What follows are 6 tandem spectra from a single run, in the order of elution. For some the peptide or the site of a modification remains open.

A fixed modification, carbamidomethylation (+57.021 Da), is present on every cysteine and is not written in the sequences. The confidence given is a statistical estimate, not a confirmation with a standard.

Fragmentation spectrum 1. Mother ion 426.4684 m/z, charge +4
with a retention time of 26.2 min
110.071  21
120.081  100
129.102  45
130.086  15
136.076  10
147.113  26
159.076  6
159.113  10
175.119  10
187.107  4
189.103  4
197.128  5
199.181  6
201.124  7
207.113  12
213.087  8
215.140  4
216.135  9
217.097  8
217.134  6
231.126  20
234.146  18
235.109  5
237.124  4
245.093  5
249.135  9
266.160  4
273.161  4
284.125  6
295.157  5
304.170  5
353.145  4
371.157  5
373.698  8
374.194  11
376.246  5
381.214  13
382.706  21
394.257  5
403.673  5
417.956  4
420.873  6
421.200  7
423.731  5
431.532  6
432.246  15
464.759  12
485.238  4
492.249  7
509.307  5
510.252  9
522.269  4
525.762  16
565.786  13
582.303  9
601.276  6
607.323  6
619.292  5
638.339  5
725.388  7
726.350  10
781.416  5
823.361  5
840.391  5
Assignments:
147.113 → y(1)+ +K
234.146 → y(2)+ +S
381.214 → y(3)+ +F
510.252 → y(4)+ +E
726.350 → y(6)+ +FS[-18.0106]
840.391 → y(7)+ +N
129.102 → b(2)++ +KK
394.257 → b(3)+ +H
382.706 → b(7)++
432.246 → b(8)++ +V
130.086 → y(1)-NH3+
216.135 → y(2)-H2O+
492.249 → y(4)-H2O+
823.361 → y(7)-NH3+
376.246 → b(3)-H2O+
295.157 → b(5)-NH3++
373.698 → b(7)-H2O++
374.194 → b(7)-NH3++
423.731 → b(8)-NH3++
159.076 → AS internal
159.113 → SV-CO internal
187.107 → SV internal
189.103 → FS[-18.0106]-CO internal
207.113 → FS-CO internal
213.087 → PD internal
217.097 → FS[-18.0106] internal
235.109 → FS internal
266.160 → KH internal
284.125 → PDA internal
371.157 → PDAS internal
110.071 → Imm-H
120.081 → Imm-F
Putative peptide: KKHPDASVNFS[-18.0106]EFSK
How sure: 0.65
Next best: KKHPDASVNFSE[-18.0106]FSK, probability 0.25
Same sequence; the site is what is uncertain.

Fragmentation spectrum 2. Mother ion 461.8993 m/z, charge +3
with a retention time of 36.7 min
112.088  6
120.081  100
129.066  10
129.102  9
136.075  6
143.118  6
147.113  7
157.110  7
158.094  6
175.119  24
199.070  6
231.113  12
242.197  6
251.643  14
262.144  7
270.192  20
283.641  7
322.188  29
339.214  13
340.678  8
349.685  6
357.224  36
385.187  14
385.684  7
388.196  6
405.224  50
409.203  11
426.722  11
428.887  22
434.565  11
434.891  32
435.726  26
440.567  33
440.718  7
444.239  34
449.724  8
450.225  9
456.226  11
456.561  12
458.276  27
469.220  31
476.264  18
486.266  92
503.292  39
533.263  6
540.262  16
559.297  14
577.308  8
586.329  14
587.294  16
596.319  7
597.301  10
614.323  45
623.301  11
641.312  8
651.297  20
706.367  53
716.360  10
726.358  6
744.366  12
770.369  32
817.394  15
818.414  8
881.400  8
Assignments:
175.119 → y(1)+ +R
322.188 → y(2)+ +F
469.220 → y(3)+ +M[+15.9949]
540.262 → y(4)+ +A
623.301 → y(5)+ +T[-18.0106]
770.369 → y(6)+ +F
385.684 → y(6)++
449.724 → y(7)++ +Q
270.192 → b(2)+ +RI
357.224 → b(3)+ +S
486.266 → b(4)+ +E
614.323 → b(5)+ +Q
157.110 → y(1)-H2O+
158.094 → y(1)-NH3+
405.224 → y(3)-CH4SO+
476.264 → y(4)-CH4SO+
559.297 → y(5)-CH4SO+
706.367 → y(6)-CH4SO+
881.400 → y(7)-NH3+
440.718 → y(7)-H2O++
339.214 → b(3)-H2O+
596.319 → b(5)-H2O+
597.301 → b(5)-NH3+
744.366 → b(6)-NH3+
242.197 → a(2)+
586.329 → a(5)+
440.567 → precursor-CH4SO+++
456.226 → precursor-NH3+++
231.113 → FT[-18.0106] internal
112.088 → Imm-R-NH3
120.081 → Imm-F
456.561 → precursor-NH3+++ iso1
Putative peptide: RISEQFT[-18.0106]AM[+15.9949]FR
How sure: 0.85
Next best: anything else, probability 0.15

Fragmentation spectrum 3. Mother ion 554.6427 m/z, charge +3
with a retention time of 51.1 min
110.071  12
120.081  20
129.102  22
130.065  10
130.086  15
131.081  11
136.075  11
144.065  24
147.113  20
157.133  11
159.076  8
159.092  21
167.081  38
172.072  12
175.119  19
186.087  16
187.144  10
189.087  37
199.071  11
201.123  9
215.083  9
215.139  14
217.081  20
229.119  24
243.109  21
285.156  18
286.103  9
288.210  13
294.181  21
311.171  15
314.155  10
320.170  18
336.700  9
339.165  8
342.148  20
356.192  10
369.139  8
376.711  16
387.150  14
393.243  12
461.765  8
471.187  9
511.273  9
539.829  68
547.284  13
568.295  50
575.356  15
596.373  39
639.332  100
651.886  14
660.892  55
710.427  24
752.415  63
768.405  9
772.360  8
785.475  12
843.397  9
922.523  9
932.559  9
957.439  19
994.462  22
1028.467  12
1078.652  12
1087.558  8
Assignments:
147.113 → y(1)+ +K
294.181 → y(2)+ +F
575.356 → y(5)+ +PAL
1078.652 → y(9)+
539.829 → y(9)++
596.373 → y(10)++ +L
660.892 → y(11)++ +E
710.427 → y(12)++ +V
342.148 → b(3)+ +[-18.0106]-EMV
471.187 → b(4)+ +E
129.102 → y(1)-H2O+
130.086 → y(1)-NH3+
651.886 → y(11)-H2O++
215.083 → a(2)+
314.155 → a(3)+
110.071 → Imm-H
120.081 → Imm-F
Putative peptide: [-18.0106]-EMVELPLRHPALFK
How sure: 0.75
Next best: anything else, probability 0.25

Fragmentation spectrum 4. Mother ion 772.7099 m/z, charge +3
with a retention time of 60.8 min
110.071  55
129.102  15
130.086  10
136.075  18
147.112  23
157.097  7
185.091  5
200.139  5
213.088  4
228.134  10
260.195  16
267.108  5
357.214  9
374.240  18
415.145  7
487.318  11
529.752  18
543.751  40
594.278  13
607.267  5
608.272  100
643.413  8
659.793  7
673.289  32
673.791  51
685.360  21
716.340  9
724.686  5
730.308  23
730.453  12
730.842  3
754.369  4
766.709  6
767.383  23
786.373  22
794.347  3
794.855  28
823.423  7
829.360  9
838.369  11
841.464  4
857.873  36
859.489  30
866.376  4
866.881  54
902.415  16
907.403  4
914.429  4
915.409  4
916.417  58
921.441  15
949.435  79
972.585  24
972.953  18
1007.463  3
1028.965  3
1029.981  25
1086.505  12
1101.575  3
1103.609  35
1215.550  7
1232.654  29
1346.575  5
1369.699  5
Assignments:
147.112 → y(1)+ +K
260.195 → y(2)+ +L
374.240 → y(3)+ +N
487.318 → y(4)+ +I
643.413 → y(6)+ +GV
730.453 → y(7)+ +S
841.464 → y(8)+ +E[-18.0106]
1029.981 → y(18)++
673.289 → b(6)+
786.373 → b(7)+ +L
949.435 → b(8)+ +Y
1086.505 → b(9)+ +H
543.751 → b(9)++
1215.550 → b(10)+ +E
608.272 → b(10)++
915.409 → b(16)++
1028.965 → b(18)++ +IN
129.102 → y(1)-H2O+
130.086 → y(1)-NH3+
357.214 → y(3)-NH3+
921.441 → a(8)+
766.709 → precursor-H2O+++
157.097 → GV internal
200.139 → IN-CO internal
228.134 → IN internal
267.108 → HE internal
110.071 → Imm-H
136.075 → Imm-Y
Putative peptide: TREGNDLYHEM[+15.9949]IE[-18.0106]SGVINLK
How sure: 0.40
Next best: TREGNDLYHE[-18.0106]M[+15.9949]IESGVINLK, probability 0.25; anything else, probability 0.35
Same sequence; the site is what is uncertain.

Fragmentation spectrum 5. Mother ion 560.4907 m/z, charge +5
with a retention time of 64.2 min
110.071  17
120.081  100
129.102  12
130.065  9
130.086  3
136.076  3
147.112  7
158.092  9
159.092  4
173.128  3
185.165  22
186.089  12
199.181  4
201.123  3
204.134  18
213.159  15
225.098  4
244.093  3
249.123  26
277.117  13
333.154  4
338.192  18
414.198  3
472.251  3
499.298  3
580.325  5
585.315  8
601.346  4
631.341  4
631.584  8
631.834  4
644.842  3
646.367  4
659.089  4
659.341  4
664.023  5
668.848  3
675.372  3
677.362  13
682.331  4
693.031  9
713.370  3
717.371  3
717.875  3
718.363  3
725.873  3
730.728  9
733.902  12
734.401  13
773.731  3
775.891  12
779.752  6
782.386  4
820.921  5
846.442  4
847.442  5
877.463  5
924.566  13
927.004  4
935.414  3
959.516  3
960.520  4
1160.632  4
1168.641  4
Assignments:
147.112 → y(1)+ +K
204.134 → y(2)+ +G
675.372 → y(6)+
338.192 → y(6)++
847.442 → y(8)+ +GN[+0.9840]
960.520 → y(9)+ +L
1160.632 → y(11)+ +SL
644.842 → y(12)++ +Q
713.370 → y(13)++ +H
820.921 → y(15)++ +SQ
877.463 → y(16)++ +I
585.315 → y(16)+++
927.004 → y(17)++ +V
664.023 → y(18)+++ +H
693.031 → y(19)+++ +S
730.728 → y(20)+++ +L
779.752 → y(21)+++ +F
277.117 → b(2)+ +FE
129.102 → y(1)-H2O+
130.086 → y(1)-NH3+
472.251 → y(9)-NH3++
249.123 → a(2)+
158.092 → NA-CO internal
173.128 → LS-CO internal
185.165 → VI-CO internal
186.089 → NA internal
201.123 → LS internal
213.159 → VI internal
225.098 → SH internal
244.093 → EN internal
333.154 → NAF internal
110.071 → Imm-H
120.081 → Imm-F
Putative peptide: FENAFLSHVISQHQSLLGN[+0.9840]IRSDGK
How sure: 0.75
Next best: FENAFLSHVISQHQ[+0.9840]SLLGNIRSDGK, probability 0.15
Same sequence; the site is what is uncertain.

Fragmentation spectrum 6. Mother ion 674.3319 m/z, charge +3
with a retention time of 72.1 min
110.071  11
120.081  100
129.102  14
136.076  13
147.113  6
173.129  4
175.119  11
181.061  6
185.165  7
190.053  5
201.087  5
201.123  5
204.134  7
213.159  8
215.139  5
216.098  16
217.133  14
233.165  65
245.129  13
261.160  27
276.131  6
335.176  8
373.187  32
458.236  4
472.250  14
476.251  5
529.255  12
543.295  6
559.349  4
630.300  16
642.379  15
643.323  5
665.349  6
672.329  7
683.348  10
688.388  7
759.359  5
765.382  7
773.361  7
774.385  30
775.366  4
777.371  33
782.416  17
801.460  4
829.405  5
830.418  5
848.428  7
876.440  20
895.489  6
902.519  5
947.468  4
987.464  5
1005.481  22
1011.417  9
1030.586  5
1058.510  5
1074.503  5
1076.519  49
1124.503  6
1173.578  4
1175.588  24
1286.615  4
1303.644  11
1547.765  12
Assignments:
147.113 → y(1)+ +K
204.134 → y(2)+ +G
335.176 → y(3)+ +M
529.255 → y(5)+ +GH
759.359 → y(7)+ +FT[-18.0106]
987.464 → y(9)+ +EV
1058.510 → y(10)+ +A
643.323 → y(12)++ +QV
261.160 → b(2)+ +FL
476.251 → b(4)+ +SQ
129.102 → y(1)-H2O+
458.236 → b(4)-H2O+
233.165 → a(2)+
110.071 → Imm-H
120.081 → Imm-F
Putative peptide: FLSQP[+15.9949]FQVAEVFT[-18.0106]GHMGK
How sure: 0.40
Next best: anything else, probability 0.60

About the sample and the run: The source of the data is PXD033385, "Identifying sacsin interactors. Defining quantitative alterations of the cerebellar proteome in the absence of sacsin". Species in the dataset: Homo sapiens and Mus musculus. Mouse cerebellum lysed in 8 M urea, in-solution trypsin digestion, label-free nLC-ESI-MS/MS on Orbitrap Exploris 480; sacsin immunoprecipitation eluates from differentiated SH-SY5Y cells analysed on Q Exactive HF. Sample details: strain: C57BL/6; material: cerebellum; genotype: wild type; extract: whole tissue lysate (8 M urea); method: Orbitrap Exploris 480. The proteins had been digested by trypsin. For these spectra the fragmentation method was HCD.